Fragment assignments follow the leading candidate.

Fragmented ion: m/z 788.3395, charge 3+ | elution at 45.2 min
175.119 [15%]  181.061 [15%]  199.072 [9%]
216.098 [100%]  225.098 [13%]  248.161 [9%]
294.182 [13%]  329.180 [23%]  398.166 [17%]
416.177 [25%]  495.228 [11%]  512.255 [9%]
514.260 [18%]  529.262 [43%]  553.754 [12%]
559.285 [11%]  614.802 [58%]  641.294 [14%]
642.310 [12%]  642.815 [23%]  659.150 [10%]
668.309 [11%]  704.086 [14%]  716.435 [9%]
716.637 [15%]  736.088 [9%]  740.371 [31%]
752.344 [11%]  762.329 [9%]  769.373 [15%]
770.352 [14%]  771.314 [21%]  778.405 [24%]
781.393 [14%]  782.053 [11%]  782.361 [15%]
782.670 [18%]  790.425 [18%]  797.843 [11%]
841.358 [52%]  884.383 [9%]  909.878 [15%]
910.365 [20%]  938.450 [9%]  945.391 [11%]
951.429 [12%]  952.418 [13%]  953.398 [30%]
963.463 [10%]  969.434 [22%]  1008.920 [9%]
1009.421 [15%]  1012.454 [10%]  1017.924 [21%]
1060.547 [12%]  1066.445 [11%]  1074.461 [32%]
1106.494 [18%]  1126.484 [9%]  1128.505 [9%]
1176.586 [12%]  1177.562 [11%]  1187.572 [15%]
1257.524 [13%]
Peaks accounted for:
- y2 +FK, 294.182
- y3 +W(+31.99), 512.255
- y4 +E, 641.294
- y7 +QAE, 969.434
- y8 +H, 1106.494
- y8++, 553.754
- y12++, 797.843
- y14++ +HS, 909.878
- y15++ +S, 953.398
- y16++ +E, 1017.924
- y17++ +L, 1074.461
- b2 +SQ, 216.098
- b3 +L, 329.180
- b8, 884.383
- b10 +QN, 1126.484
- b11 +M, 1257.524
- y3-NH3, 495.228
- y7-H2O, 951.429
- y7-NH3, 952.418
- y16-H2O++, 1008.920
- y16-NH3++, 1009.421
- b2-NH3, 199.072
- precursor-NH3+++, 782.670
- internal SH, 225.098
Assignment: SQLESHSDQNMHQAEEW(+31.99)FK
Conf.: 90%
PTMs: dioxidation on W17; Molecular formula: C99H143N29O37S; Calculated mass: 2361.9920 Da; Mass error: +2.0 ppm; Explained intensity: 40%; Bonds covered: 12 of 18; From protein: Neurofilament medium polypeptide (NEFM, P07197); Position in protein: 275-293; Protein's organism: Homo sapiens; Measured neutral mass: 2361.997 Da; Residues whose order the peaks leave open: S1-Q2, H6-S7, Q9-N10, Q13-E15, F18-K19

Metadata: Organisms in this study: Homo sapiens and Mus musculus. The digestion used trypsin. Acquisition details: instrument Q Exactive, fragmentation HCD.